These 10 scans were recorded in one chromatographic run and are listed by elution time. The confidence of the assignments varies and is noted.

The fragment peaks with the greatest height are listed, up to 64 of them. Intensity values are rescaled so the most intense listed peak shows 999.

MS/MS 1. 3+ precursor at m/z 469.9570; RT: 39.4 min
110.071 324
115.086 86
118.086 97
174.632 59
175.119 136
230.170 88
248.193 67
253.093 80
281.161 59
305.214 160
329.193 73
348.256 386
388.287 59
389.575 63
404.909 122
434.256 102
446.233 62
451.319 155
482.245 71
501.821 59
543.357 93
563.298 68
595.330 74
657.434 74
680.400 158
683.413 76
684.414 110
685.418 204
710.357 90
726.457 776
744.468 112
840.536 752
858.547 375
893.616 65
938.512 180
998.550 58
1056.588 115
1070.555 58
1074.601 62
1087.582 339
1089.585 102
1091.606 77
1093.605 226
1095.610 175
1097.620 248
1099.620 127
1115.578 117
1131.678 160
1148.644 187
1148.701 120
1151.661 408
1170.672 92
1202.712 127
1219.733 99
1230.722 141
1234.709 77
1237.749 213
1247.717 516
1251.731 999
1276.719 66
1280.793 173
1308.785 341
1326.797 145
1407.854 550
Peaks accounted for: y(1) +V = 118.086, b(2) +(tmtpro)-K(tmtpro)R = 893.616, b(5) +S(-h2o)GE = 1148.701, b(6) +A = 1219.733, b(4)-NH3++ = 501.821, b(5)-NH3 = 1131.678, b(6)-NH3 = 1202.712, parent = 1407.854, intact tag = 305.214
ID: (tmtpro)-K(tmtpro)RS(-h2o)GEAAV
Confidence: very weak

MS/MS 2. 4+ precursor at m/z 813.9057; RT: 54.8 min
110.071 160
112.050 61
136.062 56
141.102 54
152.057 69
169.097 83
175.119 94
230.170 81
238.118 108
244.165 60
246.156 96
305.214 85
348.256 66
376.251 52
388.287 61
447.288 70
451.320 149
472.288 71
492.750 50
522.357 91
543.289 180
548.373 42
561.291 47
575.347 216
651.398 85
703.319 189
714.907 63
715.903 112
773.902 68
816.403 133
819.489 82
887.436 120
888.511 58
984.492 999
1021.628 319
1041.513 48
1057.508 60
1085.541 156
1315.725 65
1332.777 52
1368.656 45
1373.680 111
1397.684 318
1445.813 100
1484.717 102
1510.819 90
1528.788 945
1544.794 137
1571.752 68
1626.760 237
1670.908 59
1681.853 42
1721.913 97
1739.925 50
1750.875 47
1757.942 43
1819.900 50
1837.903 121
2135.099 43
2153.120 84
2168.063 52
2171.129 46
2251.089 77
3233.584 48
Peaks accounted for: y(1) +R = 175.119, y(2) +A = 246.156, y(5) +PAE = 543.289, y(6) +C(cam) = 703.319, y(7) +L = 816.403, y(8) +A = 887.436, y(9) +P = 984.492, y(9)++ = 492.750, y(10) +T = 1085.541, y(13) +PSQ = 1397.684, y(14) +S = 1484.717, y(15) +S = 1571.752, b(6) = 1315.725, b(8) +N(deam)N = 1544.794, b(9) +H = 1681.853, b(9)+++ = 561.291, b(14) = 2168.063, b(4)-H3PO4 = 1021.628, b(7)-H3PO4 = 1332.777, b(10)-H3PO4 = 1670.908, b(10)-H2O = 1750.875, b(11)-H3PO4 = 1757.942, b(11)-H2O = 1837.903, b(15)-H3PO4 = 2171.129, b(15)-H2O = 2251.089, int. PA-CO = 141.102, int. PA = 169.097, Imm-H = 110.071, intact tag = 305.214
ID: (tmtpro)-QK(tmtpro)S(ph)SPVN(deam)NHSSPSQTPALC(cam)PAEAR
Confidence: strong
Alternative assignments: (tmtpro)-QK(tmtpro)S(ph)SPVNN(deam)HSSPSQTPALC(cam)PAEAR (very weak)
Monoisotopic mass: 3251.5891 Da | Order taken from the database: Q1-V6, N7-N8, P12-Q14, P20-E22

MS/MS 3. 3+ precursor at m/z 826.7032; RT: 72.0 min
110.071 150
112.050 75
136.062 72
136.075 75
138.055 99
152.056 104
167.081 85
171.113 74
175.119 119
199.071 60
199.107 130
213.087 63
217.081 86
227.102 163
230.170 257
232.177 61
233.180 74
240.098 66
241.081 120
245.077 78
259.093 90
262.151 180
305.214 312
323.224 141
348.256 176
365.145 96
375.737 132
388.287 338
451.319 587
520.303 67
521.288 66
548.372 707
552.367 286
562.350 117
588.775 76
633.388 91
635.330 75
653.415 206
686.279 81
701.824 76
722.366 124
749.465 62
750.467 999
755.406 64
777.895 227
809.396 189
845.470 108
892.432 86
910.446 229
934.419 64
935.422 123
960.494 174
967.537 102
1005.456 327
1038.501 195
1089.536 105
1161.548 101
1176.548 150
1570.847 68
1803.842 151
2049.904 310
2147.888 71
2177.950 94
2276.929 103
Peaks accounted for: y(1) +R = 175.119, y(2) +S = 262.151, y(8) = 934.419, y(9) +A = 1005.456, y(11) +GV = 1161.548, b(2) +(tmtpro)-TN = 520.303, b(3) +L = 633.388, b(5)-H3PO4 = 845.470, b(6)-H3PO4 = 960.494, b(7)-H3PO4 = 1089.536, intact tag = 305.214, y(8) M+1 = 935.422
ID: (tmtpro)-TNLT(ph)EDEEGVASENQVDSR as its M+1 isotope
Confidence: strong
Monoisotopic mass: 2476.0927 Da | Order taken from the database: T1-N2, T4-E8, G9-V10, S12-D17

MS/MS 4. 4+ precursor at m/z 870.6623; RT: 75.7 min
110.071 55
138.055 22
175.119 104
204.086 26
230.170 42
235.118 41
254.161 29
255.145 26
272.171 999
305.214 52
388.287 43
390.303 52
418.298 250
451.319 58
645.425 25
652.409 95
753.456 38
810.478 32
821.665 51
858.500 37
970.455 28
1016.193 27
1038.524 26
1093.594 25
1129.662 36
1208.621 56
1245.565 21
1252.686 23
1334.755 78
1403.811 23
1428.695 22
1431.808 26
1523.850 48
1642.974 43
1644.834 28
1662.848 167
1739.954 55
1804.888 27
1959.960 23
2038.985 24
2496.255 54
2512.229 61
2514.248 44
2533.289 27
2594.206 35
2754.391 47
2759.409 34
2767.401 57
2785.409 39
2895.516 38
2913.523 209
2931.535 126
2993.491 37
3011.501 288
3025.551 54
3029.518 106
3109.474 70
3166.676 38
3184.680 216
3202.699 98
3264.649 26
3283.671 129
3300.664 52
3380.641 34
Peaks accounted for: y(1) +R = 175.119, y(2) +P = 272.171, b(1) +(tmtpro)-L = 418.298, b(3) +PH = 652.409, b(4) +T = 753.456, b(5) +G = 810.478, b(8) +PAD = 1093.594, b(9) +D = 1208.621, y(2)-H2O = 254.161, y(2)-NH3 = 255.145, y(7)-H3PO4 = 1129.662, b(14)-H3PO4 = 1662.848, a(1) = 390.303, int. PH = 235.118, Imm-H = 110.071, intact tag = 305.214
ID: (tmtpro)-LPHTGPADDGATRS(ph)PS(ph)IDS(ph)IQK(tmtpro)DPR
Confidence: moderate
Alternative assignments: (tmtpro)-LPHTGPADDGAT(ph)RS(ph)PSIDS(ph)IQK(tmtpro)DPR (very weak); (tmtpro)-LPHTGPADDGAT(ph)RSPS(ph)IDS(ph)IQK(tmtpro)DPR (very weak)
Too few site-determining ions to place the modification firmly.

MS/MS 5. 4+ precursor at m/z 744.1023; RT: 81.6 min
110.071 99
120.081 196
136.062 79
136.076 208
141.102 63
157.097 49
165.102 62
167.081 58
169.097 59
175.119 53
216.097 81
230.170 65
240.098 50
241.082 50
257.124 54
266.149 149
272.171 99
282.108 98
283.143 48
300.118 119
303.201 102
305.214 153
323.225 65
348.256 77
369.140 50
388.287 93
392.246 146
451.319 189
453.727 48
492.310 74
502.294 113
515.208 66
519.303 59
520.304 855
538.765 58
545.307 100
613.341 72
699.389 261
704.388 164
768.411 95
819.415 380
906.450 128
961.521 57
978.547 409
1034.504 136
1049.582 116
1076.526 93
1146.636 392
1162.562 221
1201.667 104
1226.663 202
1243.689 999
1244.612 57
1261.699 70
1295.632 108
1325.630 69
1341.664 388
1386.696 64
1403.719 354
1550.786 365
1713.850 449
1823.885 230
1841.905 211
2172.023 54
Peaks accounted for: y(1) +R = 175.119, y(2) +P = 272.171, y(6) = 699.389, y(9) +PLS(ph) = 1076.526, y(9)++ = 538.765, y(11) +PA = 1244.612, y(12) +P = 1341.664, b(1) +(tmtpro)-S = 392.246, b(2) +Q = 520.304, b(4) +PS = 704.388, b(5) +D = 819.415, b(6) +S = 906.450, b(7) +Q = 1034.504, b(8) +Q = 1162.562, b(9) +Y = 1325.630, y(7)-H3PO4 = 768.411, y(9)-H3PO4 = 978.547, y(10)-H3PO4 = 1049.582, y(11)-H3PO4 = 1146.636, y(12)-H3PO4 = 1243.689, y(13)-H3PO4 = 1403.719, y(14)-H3PO4 = 1550.786, y(15)-H3PO4 = 1713.850, y(16)-H3PO4 = 1841.905, y(19)-H3PO4 = 2172.023, b(2)-H2O = 502.294, a(2) = 492.310, int. PA-CO = 141.102, int. PA = 169.097, int. SQ = 216.097, int. QQ = 257.124, int. PPA = 266.149, int. PSD-H2O = 282.108, int. PSD = 300.118, int. PSDSQ = 515.208, Imm-F = 120.081, Imm-Y = 136.076, intact tag = 305.214
ID: (tmtpro)-SQPSDSQQYFC(cam)PPAPLS(ph)PSSRPR
Confidence: very strong
Monoisotopic mass: 2972.3813 Da | Order taken from the database: P3-S4, F10-C11, P13-A14, P15-S17, P18-R21

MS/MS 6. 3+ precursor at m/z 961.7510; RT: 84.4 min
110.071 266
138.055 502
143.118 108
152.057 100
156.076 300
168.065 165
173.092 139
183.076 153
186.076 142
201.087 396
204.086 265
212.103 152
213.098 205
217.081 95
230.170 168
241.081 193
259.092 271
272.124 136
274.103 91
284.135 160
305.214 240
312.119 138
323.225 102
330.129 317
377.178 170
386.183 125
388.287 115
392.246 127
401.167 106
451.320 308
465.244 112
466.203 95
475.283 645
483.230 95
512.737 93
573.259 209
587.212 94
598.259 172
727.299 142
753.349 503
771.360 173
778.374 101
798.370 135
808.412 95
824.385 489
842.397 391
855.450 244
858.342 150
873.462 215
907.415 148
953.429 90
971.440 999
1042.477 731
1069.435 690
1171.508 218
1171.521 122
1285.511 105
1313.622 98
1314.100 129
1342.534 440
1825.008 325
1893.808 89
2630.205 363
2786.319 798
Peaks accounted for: y(1) +H = 156.076, y(2) +G = 213.098, y(3) +A = 284.135, y(5) +QA = 483.230, y(6) +D = 598.259, y(7) +E = 727.299, y(8) +M = 858.342, y(10) +PN = 1069.435, y(12) +DT = 1285.511, y(13) +G = 1342.534, b(1) +(tmtpro)-S = 392.246, b(2) +T(ph) = 573.259, b(4) +PT = 771.360, b(5) +A = 842.397, b(6) +E = 971.440, b(7) +A = 1042.477, b(8) +E = 1171.521, y(5)-NH3 = 466.203, b(2)-H3PO4 = 475.283, b(4)-H2O = 753.349, b(5)-H2O = 824.385, b(6)-H3PO4 = 873.462, b(6)-H2O = 953.429, int. TA = 173.092, int. AE-H2O = 183.076, int. AE = 201.087, int. PN = 212.103, int. DT = 217.081, int. EE-H2O = 241.081, int. EE = 259.092, int. AEA = 272.124, int. GDT = 274.103, int. EAE-H2O = 312.119, int. EAE = 330.129, int. AEAE = 401.167, int. PNMED = 587.212, Imm-H = 110.071, intact tag = 305.214
ID: (tmtpro)-ST(ph)PTAEAEEAGIGDTPNMEDQAAGH
Confidence: very strong
Monoisotopic mass: 2882.2238 Da | Order taken from the database: P3-T4, E9-I12, D14-T15, P16-N17, Q21-A22

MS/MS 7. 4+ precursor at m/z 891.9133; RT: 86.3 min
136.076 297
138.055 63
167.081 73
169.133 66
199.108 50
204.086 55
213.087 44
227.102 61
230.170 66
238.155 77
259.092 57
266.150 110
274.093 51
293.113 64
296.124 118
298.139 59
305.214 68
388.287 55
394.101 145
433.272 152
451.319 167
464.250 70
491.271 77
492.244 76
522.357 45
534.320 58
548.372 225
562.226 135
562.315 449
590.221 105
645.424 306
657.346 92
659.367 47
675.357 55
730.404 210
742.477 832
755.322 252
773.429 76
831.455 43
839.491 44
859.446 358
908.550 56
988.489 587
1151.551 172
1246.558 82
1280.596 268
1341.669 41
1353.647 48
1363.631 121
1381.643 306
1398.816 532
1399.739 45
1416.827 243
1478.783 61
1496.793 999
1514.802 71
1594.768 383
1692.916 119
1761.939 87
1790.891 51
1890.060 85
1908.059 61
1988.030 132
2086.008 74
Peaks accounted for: y(1) +K(tmtpro) = 451.319, y(2) +P = 548.372, y(3) +P = 645.424, y(4) +P = 742.477, y(11) = 1594.768, y(13) +PV = 1790.891, b(1) +(tmtpro)-Q = 433.272, b(2) +E = 562.315, b(3) +P = 659.367, b(4) +A = 730.404, b(5) +E = 859.446, b(6) +E = 988.489, b(7) +Y = 1151.551, b(8) +E = 1280.596, b(9) +T = 1381.643, y(6)-H3PO4 = 908.550, y(10)-H3PO4 = 1399.739, y(11)-H3PO4 = 1496.793, y(13)-H3PO4 = 1692.916, y(16)-H3PO4 = 2086.008, b(9)-H2O = 1363.631, a(2) = 534.320, a(5) = 831.455, a(9) = 1353.647, int. TP = 199.108, int. EP = 227.102, int. EE = 259.092, int. PPA = 266.150, int. EY = 293.113, int. EPA = 298.139, int. PES(ph) = 394.101, int. PES(ph)PV = 590.221, Imm-Y = 136.076, intact tag = 305.214
ID: (tmtpro)-QEPAEEYETPES(ph)PVPPARS(ph)PS(ph)PPPK(tmtpro)
Confidence: strong
Monoisotopic mass: 3563.6161 Da | Order taken from the database: P10-S12, P13-V14, P15-S21

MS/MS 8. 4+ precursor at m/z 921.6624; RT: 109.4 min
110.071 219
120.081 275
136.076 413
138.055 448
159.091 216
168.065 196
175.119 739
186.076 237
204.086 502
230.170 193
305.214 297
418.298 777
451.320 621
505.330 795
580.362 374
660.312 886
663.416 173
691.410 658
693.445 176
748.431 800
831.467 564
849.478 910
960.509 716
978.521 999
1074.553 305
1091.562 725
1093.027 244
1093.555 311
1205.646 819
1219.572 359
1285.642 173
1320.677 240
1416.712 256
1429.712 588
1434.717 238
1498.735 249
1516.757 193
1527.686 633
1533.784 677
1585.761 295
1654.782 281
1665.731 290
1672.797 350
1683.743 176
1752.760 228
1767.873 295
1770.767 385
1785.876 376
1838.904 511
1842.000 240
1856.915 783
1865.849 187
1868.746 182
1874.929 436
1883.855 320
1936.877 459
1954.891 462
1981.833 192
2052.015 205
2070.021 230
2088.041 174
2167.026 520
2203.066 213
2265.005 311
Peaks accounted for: y(1) +R = 175.119, y(5) = 660.312, b(1) +(tmtpro)-L = 418.298, b(2) +S = 505.330, b(3) +W = 691.410, b(4) +G = 748.431, b(5) +T = 849.478, b(6) +E = 978.521, b(8) +NL = 1205.646, b(9) +D = 1320.677, b(10) +N = 1434.717, b(11) +V = 1533.784, y(13)-H3PO4 = 1527.686, y(16)-H3PO4 = 1868.746, y(17)-H3PO4 = 1981.833, b(5)-H2O = 831.467, b(6)-H2O = 960.509, b(7)-H2O = 1074.553, b(10)-H2O = 1416.712, b(11)-NH3 = 1516.757, b(15)-NH3 = 1874.929, a(3) = 663.416, Imm-H = 110.071, Imm-W = 159.091, intact tag = 305.214
ID: (tmtpro)-LSWGTENLDNVALSSS(ph)PIHS(ph)GRAS(ph)PC(cam)LDR
Confidence: weak
Alternative assignments: (tmtpro)-LSWGTENLDNVALS(ph)SSPIHS(ph)GRAS(ph)PC(cam)LDR (very weak); (tmtpro)-LSWGTENLDNVALSS(ph)SPIHS(ph)GRAS(ph)PC(cam)LDR (very weak)
Too few site-determining ions to place the modification firmly.

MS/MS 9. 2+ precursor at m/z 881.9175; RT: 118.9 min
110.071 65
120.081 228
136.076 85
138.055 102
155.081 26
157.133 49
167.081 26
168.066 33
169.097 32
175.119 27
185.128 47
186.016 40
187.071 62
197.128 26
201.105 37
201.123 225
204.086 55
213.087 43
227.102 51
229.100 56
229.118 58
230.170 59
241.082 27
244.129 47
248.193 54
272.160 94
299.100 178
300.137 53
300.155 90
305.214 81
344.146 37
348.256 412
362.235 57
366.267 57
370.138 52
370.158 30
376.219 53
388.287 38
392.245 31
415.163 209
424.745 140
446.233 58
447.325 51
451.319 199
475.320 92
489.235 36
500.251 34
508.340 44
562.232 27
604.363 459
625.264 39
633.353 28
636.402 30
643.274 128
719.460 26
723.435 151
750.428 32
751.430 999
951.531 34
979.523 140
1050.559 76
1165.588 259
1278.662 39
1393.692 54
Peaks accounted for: y(1) +S(ph) = 186.016, y(2) +L = 299.100, y(3) +A = 370.138, b(1) +(tmtpro)-G = 362.235, b(2) +I = 475.320, b(3) +E = 604.363, b(4) +F = 751.430, b(6) +PM = 979.523, b(7) +A = 1050.559, b(8) +D = 1165.588, b(9) +L = 1278.662, b(10) +D = 1393.692, y(2)-H3PO4 = 201.123, y(3)-H3PO4 = 272.160, a(2) = 447.325, a(4) = 723.435, a(6) = 951.531, int. AL-CO = 157.133, int. AL = 185.128, int. AD = 187.071, int. PM-CO = 201.105, int. PM = 229.100, int. DL = 229.118, int. PMA = 300.137, int. ADL = 300.155, int. DLD = 344.146, int. PMAD = 415.163, int. PMADLD = 643.274, Imm-F = 120.081, intact tag = 305.214
ID: (tmtpro)-GIEFPMADLDALS(ph)
Confidence: very strong
Monoisotopic mass: 1761.8221 Da | Order taken from the database: P5-M6

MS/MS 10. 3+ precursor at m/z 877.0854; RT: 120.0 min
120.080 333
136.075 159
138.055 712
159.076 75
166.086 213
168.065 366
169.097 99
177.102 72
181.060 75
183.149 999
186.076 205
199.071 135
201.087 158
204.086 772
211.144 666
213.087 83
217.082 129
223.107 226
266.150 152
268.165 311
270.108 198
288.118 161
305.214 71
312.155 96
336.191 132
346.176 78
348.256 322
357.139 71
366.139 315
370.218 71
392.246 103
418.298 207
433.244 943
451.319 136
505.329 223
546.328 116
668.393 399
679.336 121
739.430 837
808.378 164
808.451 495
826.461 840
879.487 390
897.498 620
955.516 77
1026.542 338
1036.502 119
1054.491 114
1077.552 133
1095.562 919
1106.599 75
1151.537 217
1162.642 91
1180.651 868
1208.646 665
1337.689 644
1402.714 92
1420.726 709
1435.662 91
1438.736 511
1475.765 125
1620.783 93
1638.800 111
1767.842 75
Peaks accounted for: y(1) +F = 166.086, y(2) +G = 223.107, y(3) +L = 336.191, y(4) +P = 433.244, y(5) +L = 546.328, b(1) +(tmtpro)-L = 418.298, b(2) +S = 505.329, b(3) +Y = 668.393, b(4) +A = 739.430, b(5) +S = 826.461, b(6) +A = 897.498, b(7) +E = 1026.542, b(10) +S(ph)LE = 1435.662, b(5)-H2O = 808.451, b(6)-H2O = 879.487, b(8)-H3PO4 = 1095.562, b(9)-H3PO4 = 1208.646, b(10)-H3PO4 = 1337.689, b(11)-H3PO4 = 1438.736, int. AS = 159.076, int. LP-CO = 183.149, int. SE-H2O = 199.071, int. AE = 201.087, int. LP = 211.144, int. SE = 217.082, int. PLG = 268.165, int. SAE-H2O = 270.108, int. SAE = 288.118, Imm-F = 120.080, Imm-Y = 136.075, intact tag = 305.214
ID: (tmtpro)-LSYASAES(ph)LETMSEAELPLGF
Confidence: very strong
Monoisotopic mass: 2628.2243 Da | Order taken from the database: S8-E10, T11-E16

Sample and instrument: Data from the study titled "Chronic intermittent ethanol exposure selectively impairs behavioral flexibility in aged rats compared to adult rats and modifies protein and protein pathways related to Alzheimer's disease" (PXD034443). The sample analysed here came from Rattus norvegicus. The sample: material: hippocampus; time: aged (70 weeks old at start); extract: phosphopeptide enrichment; tmt mix: ethanol gavage and water gavage rats; fraction: 11. The protease used was trypsin. Acquisition was done on Q Exactive HF.